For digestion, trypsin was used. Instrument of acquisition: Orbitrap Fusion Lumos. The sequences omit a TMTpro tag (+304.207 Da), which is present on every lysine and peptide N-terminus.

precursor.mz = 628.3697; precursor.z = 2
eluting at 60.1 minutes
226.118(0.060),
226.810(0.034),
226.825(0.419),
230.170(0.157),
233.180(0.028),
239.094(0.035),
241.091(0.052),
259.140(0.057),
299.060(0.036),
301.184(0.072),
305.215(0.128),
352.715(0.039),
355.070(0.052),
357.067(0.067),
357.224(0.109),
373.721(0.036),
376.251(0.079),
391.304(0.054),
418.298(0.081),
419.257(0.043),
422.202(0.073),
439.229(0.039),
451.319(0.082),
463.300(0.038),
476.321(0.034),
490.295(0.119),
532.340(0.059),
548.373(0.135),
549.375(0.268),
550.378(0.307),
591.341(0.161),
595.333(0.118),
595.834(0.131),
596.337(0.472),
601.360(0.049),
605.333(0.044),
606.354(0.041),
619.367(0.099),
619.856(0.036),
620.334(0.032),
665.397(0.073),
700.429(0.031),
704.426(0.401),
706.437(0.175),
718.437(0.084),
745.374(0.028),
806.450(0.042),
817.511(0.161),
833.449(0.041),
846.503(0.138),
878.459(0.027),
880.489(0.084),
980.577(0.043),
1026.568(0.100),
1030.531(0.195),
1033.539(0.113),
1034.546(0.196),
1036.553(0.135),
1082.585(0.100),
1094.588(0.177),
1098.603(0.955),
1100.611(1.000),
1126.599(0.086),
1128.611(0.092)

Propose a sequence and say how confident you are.
ATNLLYTR (prob. 98%)

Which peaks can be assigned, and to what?
y2-NH3 259.14, tag ion 305.22, b1 376.25, y3-NH3 422.20, y3 439.23, b3 591.34, precursor-H2O++ 619.37, precursor-NH3++ 619.86, y5 665.40, b4 704.43, b5 817.51, y7 880.49, b6 980.58